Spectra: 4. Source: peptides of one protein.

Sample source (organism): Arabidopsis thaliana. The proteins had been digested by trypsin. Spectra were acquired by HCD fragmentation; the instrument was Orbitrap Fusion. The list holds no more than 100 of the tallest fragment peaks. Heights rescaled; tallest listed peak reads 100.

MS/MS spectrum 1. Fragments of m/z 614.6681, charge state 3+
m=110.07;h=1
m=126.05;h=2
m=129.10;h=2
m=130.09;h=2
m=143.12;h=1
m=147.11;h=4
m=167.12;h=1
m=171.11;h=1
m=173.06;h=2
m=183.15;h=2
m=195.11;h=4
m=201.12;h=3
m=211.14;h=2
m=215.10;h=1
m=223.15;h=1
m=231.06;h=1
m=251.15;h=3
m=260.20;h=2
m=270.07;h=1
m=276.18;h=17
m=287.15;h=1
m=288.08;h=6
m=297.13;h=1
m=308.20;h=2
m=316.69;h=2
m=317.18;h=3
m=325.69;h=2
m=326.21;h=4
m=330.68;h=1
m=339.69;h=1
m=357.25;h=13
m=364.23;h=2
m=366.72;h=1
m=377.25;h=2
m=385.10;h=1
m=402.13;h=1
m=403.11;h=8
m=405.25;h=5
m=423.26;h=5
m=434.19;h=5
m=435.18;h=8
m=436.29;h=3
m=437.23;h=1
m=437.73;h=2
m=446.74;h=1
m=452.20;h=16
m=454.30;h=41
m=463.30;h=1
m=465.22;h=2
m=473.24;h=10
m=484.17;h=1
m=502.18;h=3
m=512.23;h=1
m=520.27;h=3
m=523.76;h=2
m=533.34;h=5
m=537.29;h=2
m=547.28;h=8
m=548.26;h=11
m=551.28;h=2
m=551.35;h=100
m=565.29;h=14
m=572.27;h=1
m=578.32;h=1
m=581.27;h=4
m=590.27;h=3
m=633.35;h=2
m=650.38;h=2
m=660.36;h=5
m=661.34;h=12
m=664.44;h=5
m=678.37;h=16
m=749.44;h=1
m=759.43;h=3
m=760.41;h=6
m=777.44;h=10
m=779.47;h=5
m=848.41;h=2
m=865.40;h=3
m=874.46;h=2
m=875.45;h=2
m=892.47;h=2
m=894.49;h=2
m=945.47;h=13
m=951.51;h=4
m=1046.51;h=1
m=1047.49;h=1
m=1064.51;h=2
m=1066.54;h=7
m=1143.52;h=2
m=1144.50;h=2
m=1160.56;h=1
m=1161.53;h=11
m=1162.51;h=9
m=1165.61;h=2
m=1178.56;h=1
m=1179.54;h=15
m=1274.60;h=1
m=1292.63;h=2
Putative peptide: QWHIIVNGDDIPPPIK
P(correct): 99%
Ion assignments: 110.07 immonium H, 129.10 y1-H2O, 130.09 y1-NH3, 147.11 y1, 167.12 internal-PP-CO, 173.06 internal-GD, 183.15 internal-IP-CO, 195.11 internal-PP, 211.14 internal-IP, 223.15 internal-HI-CO, 231.06 internal-DD, 251.15 internal-HI, 260.20 y2, 276.18 y5^2, 287.15 a2, 288.08 internal-GDD, 297.13 b2-H2O, 308.20 internal-IPP, 330.68 b5-H2O^2, 339.69 b5^2, 357.25 y3, 364.23 internal-HII, 402.13 internal-NGDD, 405.25 internal-IPPP, 434.19 b3-H2O, 435.18 b3-NH3, 436.29 y4-H2O, 437.23 internal-WHI, 437.73 b7-NH3^2, 452.20 b3, 454.30 y4, 463.30 internal-HIIV, 523.76 b9-NH3^2, 537.29 a4, 547.28 b4-H2O, 548.26 b4-NH3, 551.35 y5, 565.29 b4, 581.27 b10-NH3^2, 650.38 a5, 660.36 b5-H2O, 661.34 b5-NH3, 664.44 y6, 678.37 b5, 749.44 a6, 759.43 b6-H2O, 760.41 b6-NH3, 777.44 b6, 779.47 y7, 874.46 b7-NH3, 894.49 y8, 951.51 y9, 1046.51 b9-NH3, 1160.56 b10-H2O, 1161.53 b10-NH3, 1178.56 b10

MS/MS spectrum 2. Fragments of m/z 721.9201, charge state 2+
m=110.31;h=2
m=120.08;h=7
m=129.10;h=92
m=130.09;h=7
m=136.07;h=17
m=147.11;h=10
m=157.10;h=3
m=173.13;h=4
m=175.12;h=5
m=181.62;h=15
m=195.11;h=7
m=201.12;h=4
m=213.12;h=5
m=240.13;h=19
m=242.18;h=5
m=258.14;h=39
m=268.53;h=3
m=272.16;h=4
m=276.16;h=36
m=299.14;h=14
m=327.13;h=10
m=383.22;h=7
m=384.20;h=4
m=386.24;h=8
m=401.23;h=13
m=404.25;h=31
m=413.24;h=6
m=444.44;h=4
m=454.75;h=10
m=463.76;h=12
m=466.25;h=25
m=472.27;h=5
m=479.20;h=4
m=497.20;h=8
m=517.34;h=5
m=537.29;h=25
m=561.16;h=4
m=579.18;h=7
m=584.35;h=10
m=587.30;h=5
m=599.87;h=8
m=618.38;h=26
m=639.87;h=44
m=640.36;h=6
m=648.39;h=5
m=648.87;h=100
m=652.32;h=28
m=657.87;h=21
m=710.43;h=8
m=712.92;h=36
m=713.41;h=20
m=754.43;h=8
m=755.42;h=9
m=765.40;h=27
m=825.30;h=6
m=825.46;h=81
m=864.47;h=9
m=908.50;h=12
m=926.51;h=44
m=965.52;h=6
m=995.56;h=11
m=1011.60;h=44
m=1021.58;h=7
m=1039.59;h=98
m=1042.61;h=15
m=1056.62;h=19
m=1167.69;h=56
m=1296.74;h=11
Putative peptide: FPRPVLDTLKEK
P(correct): 99%
Ion assignments: 120.08 immonium F, 129.10 y1-H2O, 130.09 y1-NH3, 147.11 y1, 242.18 internal-LK, 258.14 y2-H2O, 276.16 y2, 383.22 b3-H2O, 384.20 b3-NH3, 386.24 y3-H2O, 401.23 b3, 404.25 y3, 413.24 b7^2, 454.75 b8-H2O^2, 463.76 b8^2, 472.27 internal-TLKE, 517.34 y4, 584.35 b10^2, 599.87 y10^2, 618.38 y5, 639.87 b11-H2O^2, 640.36 b11-NH3^2, 648.39 y11^2, 648.87 b11^2, 710.43 b6, 712.92 precursor-H2O^2, 713.41 precursor-NH3^2, 825.46 b7, 908.50 b8-H2O, 926.51 b8, 1011.60 a9, 1021.58 b9-H2O, 1039.59 b9, 1042.61 y9, 1167.69 b10, 1296.74 b11

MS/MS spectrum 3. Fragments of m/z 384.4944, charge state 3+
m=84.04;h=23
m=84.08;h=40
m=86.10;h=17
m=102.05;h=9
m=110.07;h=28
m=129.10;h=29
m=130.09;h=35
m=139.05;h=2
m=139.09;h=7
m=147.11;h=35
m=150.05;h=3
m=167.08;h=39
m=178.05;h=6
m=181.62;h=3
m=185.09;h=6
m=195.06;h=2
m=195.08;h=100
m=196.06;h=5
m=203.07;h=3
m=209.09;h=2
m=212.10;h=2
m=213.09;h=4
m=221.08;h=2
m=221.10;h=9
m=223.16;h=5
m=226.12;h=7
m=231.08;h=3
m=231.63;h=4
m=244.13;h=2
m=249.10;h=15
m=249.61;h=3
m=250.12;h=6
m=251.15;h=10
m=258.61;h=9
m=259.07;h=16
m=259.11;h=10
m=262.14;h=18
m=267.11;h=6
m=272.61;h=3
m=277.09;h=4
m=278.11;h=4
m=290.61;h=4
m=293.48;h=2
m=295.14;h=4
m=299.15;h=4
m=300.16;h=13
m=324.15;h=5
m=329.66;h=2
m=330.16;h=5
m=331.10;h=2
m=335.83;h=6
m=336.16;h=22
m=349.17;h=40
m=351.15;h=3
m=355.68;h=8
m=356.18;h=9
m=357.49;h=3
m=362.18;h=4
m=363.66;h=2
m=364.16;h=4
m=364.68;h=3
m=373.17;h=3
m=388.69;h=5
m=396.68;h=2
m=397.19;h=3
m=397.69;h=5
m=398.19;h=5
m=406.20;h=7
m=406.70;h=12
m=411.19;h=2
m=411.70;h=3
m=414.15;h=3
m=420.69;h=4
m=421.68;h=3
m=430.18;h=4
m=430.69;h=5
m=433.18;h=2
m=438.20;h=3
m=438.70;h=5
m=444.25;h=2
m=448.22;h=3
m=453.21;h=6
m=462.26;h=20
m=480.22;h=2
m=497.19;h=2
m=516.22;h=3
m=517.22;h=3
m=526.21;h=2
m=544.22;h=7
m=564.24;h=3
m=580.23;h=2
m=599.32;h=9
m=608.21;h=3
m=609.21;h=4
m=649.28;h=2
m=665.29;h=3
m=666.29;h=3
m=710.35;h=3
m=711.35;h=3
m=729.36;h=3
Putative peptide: EM(ox)M(ox)EHLSDK
P(correct): 99%
Ion assignments: 84.04 immonium E-H2O, 84.08 immonium K-NH3, 86.10 immonium L/I, 102.05 a1, 110.07 immonium H, 129.10 y1-H2O, 130.09 y1-NH3, 147.11 y1, 213.09 b2-CH4SO, 231.63 y4^2, 244.13 y2-H2O, 259.07 b2-H2O, 262.14 y2, 277.09 b2, 300.16 y5^2, 349.17 y3, 355.68 y6-H2O^2, 364.68 y6^2, 406.20 y7-CH4SO^2, 414.15 internal-M(ox)EH, 438.20 y7^2, 444.25 y4-H2O, 453.21 internal-HLSD, 462.26 y4, 599.32 y5, 710.35 y6-H2O

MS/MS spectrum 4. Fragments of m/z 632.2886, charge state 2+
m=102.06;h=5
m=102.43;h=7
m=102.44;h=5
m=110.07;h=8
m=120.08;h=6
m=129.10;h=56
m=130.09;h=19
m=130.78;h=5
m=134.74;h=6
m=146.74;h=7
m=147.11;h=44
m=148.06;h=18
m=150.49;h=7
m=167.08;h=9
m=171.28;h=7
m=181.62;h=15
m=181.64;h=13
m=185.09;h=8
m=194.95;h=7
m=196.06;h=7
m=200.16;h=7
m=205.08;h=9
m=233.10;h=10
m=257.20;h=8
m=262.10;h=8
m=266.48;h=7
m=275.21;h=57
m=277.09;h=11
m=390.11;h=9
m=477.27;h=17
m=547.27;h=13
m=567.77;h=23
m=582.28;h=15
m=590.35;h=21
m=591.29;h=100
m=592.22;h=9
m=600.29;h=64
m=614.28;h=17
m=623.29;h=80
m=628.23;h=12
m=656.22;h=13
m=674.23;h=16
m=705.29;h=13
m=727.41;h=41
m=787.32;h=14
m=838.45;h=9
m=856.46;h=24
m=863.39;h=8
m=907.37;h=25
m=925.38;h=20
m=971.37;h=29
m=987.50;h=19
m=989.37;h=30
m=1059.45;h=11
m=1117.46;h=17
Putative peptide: EM(ox)MEHLSDKK
P(correct): 95%
Ion assignments: 102.06 a1, 110.07 immonium H, 129.10 y1-H2O, 130.09 y1-NH3, 147.11 y1, 257.20 y2-H2O, 275.21 y2, 277.09 b2, 390.11 b3-H2O, 477.27 y4, 567.77 y9^2, 590.35 y5, 600.29 precursor-CH4SO^2, 623.29 precursor-H2O^2, 656.22 b5-H2O, 674.23 b5, 727.41 y6, 787.32 b6, 838.45 y7-H2O, 856.46 y7, 925.38 b8-CH4SO, 971.37 b8-H2O, 987.50 y8, 989.37 b8, 1117.46 b9

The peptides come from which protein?
DEAD-box ATP-dependent RNA helicase 35 (RH35, Q9LU46).

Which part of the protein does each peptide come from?
EMMEHLSDK (80-88), EMMEHLSDKK (80-89), QWHIIVNGDDIPPPIK (131-146), FPRPVLDTLKEK (153-164).

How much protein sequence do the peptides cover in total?
6%, that is 38 of 591 residues.